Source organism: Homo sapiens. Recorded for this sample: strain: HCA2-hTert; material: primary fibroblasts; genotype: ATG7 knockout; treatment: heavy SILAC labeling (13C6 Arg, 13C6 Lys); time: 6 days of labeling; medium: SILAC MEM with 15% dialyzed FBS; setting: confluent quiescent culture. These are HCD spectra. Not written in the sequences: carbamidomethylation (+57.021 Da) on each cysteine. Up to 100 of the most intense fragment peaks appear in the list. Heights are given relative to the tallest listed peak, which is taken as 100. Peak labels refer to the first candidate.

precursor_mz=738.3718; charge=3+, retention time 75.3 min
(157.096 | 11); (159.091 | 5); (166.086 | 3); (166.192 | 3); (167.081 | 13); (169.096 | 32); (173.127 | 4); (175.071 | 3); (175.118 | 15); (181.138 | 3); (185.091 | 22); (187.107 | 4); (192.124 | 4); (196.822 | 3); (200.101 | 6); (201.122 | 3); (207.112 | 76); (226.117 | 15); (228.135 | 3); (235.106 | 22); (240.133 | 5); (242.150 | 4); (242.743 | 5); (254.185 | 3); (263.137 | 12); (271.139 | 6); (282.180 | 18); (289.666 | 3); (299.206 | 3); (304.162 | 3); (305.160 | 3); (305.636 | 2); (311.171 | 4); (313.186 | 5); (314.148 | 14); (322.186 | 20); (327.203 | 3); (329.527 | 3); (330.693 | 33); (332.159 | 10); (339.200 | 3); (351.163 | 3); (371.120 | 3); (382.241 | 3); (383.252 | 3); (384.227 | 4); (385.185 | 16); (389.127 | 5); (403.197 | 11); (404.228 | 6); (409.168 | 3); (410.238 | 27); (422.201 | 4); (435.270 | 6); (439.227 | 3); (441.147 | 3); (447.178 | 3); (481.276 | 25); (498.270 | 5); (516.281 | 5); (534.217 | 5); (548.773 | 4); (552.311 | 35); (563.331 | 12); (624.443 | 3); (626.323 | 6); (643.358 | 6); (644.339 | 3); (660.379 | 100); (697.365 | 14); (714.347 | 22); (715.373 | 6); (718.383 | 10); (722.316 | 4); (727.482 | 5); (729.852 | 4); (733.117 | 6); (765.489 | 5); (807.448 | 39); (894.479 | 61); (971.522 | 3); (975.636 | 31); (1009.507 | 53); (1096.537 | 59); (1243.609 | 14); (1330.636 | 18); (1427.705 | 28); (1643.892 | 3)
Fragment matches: y1 175.118; y2 322.186; y3 435.270; y4 563.331; y5 660.379; y5^2 330.693; y6 807.448; y6^2 404.228; y7 894.479; y8 1009.507; y9 1096.537; y9^2 548.773; y10 1243.609; y11 1330.636; y12 1427.705; y12^2 714.347; b2 235.106; b3 332.159; b4 403.197; b5 516.281; b6 644.339; b7 715.373; y2-NH3 305.160; y5-NH3 643.358; y7-NH3^2 439.227; b3-H2O 314.148; b4-H2O 385.185; b5-H2O 498.270; b6-H2O 626.323; b7-H2O 697.365; a2 207.112; a3 304.162; int(PS-CO) 157.096; int(PS-H2O) 167.081; int(PA) 169.096; int(PS) 185.091; int(QA) 200.101; int(PQ) 226.117; int(AAP) 240.133; int(IQ) 242.150; int(QAA) 271.139; int(PAI) 282.180; int(AIQ) 313.186; int(PQI) 339.200; int(PAIQ) 410.238; int(PAIQA) 481.276; int(PSFSN(+0.98)) 534.217; int(PAIQAA) 552.311
Candidate: SFPAIQAAPSFSN(+0.98)SFPQIFR, 99%
PTMs: deamidation on N13 | Formula: C104H149N25O29 | Precursor mass error: -0.8 ppm | Matched intensity: 84% | Cleavages seen: 18 of 19 | Species: Homo sapiens | Measured neutral mass: 2212.094 Da | Residues whose order the peaks leave open: S1-F2